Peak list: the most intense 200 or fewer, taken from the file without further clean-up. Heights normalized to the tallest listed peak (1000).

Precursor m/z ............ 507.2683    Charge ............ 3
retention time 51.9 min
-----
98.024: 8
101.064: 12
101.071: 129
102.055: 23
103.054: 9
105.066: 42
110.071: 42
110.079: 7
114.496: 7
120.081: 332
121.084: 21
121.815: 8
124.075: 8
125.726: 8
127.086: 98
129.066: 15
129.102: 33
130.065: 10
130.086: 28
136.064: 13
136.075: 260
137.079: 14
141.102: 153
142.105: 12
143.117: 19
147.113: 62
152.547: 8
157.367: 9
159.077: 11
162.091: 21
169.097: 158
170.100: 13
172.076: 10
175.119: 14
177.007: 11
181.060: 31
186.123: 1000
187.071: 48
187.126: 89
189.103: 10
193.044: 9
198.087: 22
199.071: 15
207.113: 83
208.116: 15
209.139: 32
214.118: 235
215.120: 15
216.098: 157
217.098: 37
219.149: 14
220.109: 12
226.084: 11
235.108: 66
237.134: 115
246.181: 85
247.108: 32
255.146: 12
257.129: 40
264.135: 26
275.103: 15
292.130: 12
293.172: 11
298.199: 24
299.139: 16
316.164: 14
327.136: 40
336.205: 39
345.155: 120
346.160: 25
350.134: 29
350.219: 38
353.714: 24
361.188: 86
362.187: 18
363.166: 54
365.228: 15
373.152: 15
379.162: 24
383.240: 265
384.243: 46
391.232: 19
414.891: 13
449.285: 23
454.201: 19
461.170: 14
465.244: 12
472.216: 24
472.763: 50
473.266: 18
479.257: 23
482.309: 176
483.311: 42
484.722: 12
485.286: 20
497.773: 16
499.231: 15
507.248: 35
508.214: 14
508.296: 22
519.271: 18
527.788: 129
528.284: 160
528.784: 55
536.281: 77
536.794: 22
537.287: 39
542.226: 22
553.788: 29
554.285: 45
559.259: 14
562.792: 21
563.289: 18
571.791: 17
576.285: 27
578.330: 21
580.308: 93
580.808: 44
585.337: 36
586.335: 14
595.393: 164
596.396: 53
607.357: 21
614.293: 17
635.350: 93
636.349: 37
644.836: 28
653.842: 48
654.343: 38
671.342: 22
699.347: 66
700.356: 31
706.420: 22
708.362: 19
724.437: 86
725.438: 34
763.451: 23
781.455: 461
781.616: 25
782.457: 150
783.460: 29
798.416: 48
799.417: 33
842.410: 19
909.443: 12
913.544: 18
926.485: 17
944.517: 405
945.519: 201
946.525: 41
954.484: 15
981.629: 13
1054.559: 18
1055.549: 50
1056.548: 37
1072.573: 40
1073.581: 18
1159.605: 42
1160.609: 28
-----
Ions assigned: 186.123 (a2), 781.455 (y7), 944.517 (y8), 120.081 (F immonium), 383.240 (y3), 136.075 (Y immonium), 214.118 (b2), 945.519 (y8 iso1), 482.309 (y4), 595.393 (y5), 528.284 (y9-NH3++), 216.098 (SQ internal), 782.457 (y7 iso1), 101.071 (Q immonium), 527.788 (y9-H2O++), 345.155 (FSQ-H2O internal), 237.134 (VH internal), 580.308 (y10++), 187.126 (a2 iso1), 724.437 (y6), 361.188 (b3), 246.181 (y2), 207.113 (FS-CO internal), 235.108 (FS internal), 147.113 (y1), 528.784 (y9-NH3++ iso1), 363.166 (FSQ internal), 596.396 (y5 iso1), 1055.549 (y9-NH3), 472.763 (y8++), 187.071 (GE internal), 653.842 (y11++), 384.243 (y3 iso1), 580.808 (y10++ iso1), 483.311 (y4 iso1), 1159.605 (y10), 110.071 (H immonium), 946.525 (y8 iso2), 1072.573 (y9), 336.205 (VHV internal), 654.343 (y11++ iso1), 350.219 (IVH internal), 1056.548 (y9-NH3 iso1), 217.098 (FS-H2O internal), 725.438 (y6 iso1), 129.102 (y1-H2O), 209.139 (VH-CO internal), 350.134 (YGE internal), 783.460 (y7 iso2), 130.086 (y1-NH3), 644.836 (y11-H2O++), 1160.609 (y10 iso1), 264.135 (QY-CO internal), 346.160 (FSQ-H2O internal iso1), 379.162 (SQY internal), 298.199 (y5++), 353.714 (y6-H2O++), 102.055 (E immonium), 479.257 (EIVH internal), 449.285 (IVHV internal), 763.451 (y7-H2O), 706.420 (y6-H2O), 536.794 (y9++), 198.087 (SQ-H2O internal), 121.084 (F immonium iso1), 391.232 (y7++), 362.187 (b3 iso1), 473.266 (y8++ iso1), 1073.581 (y9 iso1), 1054.559 (y9-H2O), 571.791 (y10-NH3++), 215.120 (b2 iso1), 365.228 (y3-H2O), 208.116 (FS-CO internal iso1), 137.079 (Y immonium iso1), 292.130 (QY internal), 159.077 (GE-CO internal)
Proposed peptide: NVFSQYGEIVHVK
Confidence in the match: confident
PTMs: none
Elemental formula: C70H106N18O20
Theoretical neutral mass: 1518.7831 Da
Intensity explained: 76%
Backbone bonds with an ion: 11 of 12
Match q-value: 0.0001
Residues whose order the peaks leave open: N1-V2

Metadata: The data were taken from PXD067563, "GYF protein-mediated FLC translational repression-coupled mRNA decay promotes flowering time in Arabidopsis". The sample material stems from Arabidopsis thaliana. Conditions of this sample: material: seedlings; time: 1 week old; genotype: wild type; treatment: GFP-Trap pull-down; extract: GFP-Trap immunoprecipitate, on-bead digest. Peptides were produced with trypsin as the protease. Fragment spectra were generated by HCD and measured on Orbitrap Eclipse.